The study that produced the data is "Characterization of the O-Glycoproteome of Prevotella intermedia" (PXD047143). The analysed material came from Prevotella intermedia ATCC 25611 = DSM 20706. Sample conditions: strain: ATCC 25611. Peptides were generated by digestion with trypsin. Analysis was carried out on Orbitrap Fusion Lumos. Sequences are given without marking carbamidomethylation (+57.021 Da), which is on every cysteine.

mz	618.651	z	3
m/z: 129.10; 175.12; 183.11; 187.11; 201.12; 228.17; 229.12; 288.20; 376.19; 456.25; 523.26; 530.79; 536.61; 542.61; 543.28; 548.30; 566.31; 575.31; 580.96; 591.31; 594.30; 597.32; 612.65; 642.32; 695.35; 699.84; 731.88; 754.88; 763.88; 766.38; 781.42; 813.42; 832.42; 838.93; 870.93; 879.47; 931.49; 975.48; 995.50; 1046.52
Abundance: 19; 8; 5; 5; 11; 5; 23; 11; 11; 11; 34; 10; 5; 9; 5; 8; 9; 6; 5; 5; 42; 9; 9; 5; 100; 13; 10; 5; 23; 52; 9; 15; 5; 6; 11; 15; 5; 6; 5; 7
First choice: LDVKDKEM[Oxidation]LATAFSNR
Estimated confidence: 99%
Mods: oxidation on M8
Molecular formula: C79H132N22O27S
Theoretical neutral mass: 1852.9353 Da
Backbone bonds with an ion: 12 of 15
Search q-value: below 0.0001
Labelled peaks:
y1	175.12
a2	201.12
internal-VK	228.17
b2	229.12
y3	376.19
y4	523.26
y14+++	542.61
y15+++	580.96
y5	594.30
precursor-CH4SO+++	597.32
precursor-H2O+++	612.65
y11++	642.32
y6	695.35
y12++	699.84
y13-CH4SO++	731.88
y13-H2O++	754.88
y13++	763.88
y7	766.38
y14-CH4SO++	781.42
y14++	813.42
y15-CH4SO++	838.93
y15++	870.93
y8	879.47
b8	975.48